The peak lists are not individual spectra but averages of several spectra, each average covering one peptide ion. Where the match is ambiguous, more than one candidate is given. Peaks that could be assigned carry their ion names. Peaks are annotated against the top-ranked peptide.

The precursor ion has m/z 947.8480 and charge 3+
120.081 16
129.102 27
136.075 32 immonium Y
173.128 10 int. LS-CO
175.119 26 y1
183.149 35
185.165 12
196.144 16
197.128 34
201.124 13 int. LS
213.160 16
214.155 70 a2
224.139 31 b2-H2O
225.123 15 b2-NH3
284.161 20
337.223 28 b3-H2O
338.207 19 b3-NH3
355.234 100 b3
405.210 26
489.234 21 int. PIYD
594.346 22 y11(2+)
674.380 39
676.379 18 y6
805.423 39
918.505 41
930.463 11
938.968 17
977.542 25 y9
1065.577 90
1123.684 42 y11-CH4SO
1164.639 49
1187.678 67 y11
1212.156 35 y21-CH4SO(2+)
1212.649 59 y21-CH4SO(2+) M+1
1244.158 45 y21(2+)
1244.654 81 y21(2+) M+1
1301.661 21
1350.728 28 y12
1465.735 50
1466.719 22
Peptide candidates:
- QLLPIYDKPM[Oxidation]IYYPLSTLM[Oxidation]LAGIR (prob. 90%)
Mods: oxidation on M10 and oxidation on M19 | Monoisotopic mass: 2840.5220 Da | Intensity explained: 57% | Organism: Escherichia coli

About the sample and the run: Derived from Escherichia coli. Fragmentation = HCD.